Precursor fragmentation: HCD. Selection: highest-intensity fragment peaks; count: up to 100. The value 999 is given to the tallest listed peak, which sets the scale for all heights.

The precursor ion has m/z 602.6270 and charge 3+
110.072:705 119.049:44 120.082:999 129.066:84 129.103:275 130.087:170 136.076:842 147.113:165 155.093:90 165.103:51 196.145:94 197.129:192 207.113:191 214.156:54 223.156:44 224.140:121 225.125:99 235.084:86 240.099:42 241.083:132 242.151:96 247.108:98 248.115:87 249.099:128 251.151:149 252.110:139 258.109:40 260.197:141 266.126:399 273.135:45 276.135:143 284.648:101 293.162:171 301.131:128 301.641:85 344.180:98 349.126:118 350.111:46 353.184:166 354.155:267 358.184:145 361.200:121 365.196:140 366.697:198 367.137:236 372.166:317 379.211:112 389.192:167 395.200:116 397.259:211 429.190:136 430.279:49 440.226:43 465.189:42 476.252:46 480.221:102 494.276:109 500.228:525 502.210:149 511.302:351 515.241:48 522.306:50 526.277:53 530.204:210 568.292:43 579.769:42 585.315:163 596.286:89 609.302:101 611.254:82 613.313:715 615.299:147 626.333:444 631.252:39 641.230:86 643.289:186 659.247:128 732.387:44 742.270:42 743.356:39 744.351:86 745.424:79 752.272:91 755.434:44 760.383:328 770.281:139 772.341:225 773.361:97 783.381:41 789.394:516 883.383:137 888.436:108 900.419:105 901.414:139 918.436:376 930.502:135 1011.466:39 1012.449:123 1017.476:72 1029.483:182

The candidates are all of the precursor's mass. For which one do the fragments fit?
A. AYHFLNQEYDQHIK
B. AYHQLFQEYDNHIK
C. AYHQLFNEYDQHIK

B = AYHQLFQEYDNHIK.

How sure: 0.99
Peak identities:
110.072,H immonium
120.082,F immonium
129.103,y1-H2O
130.087,y1-NH3
136.076,Y immonium
147.113,y1
207.113,a2
214.156,internal QL-CO
223.156,internal HI-CO
240.099,internal QE-H2O
242.151,internal QL
251.151,internal HI
252.110,internal NH
258.109,internal QE
260.197,y2
266.126,internal HQ
273.135,internal YH-CO
276.135,internal FQ
301.131,internal YH
344.180,a3
354.155,b3-H2O
365.196,internal NHI
367.137,internal DNH
372.166,b3
379.211,internal HQL
395.200,y6 2+
397.259,y3
429.190,internal YHQ
480.221,internal DNHI
494.276,y4-NH3
500.228,b4
511.302,y4
515.241,y8-NH3 2+
526.277,internal HQLF
530.204,internal YDNH
585.315,a5
596.286,b5-NH3
609.302,y5-NH3
613.313,b5
626.333,y5
732.387,a6
743.356,b6-NH3
760.383,b6
789.394,y6
888.436,b7
900.419,y7-H2O
901.414,y7-NH3
918.436,y7
1017.476,b8
1029.483,y8-NH3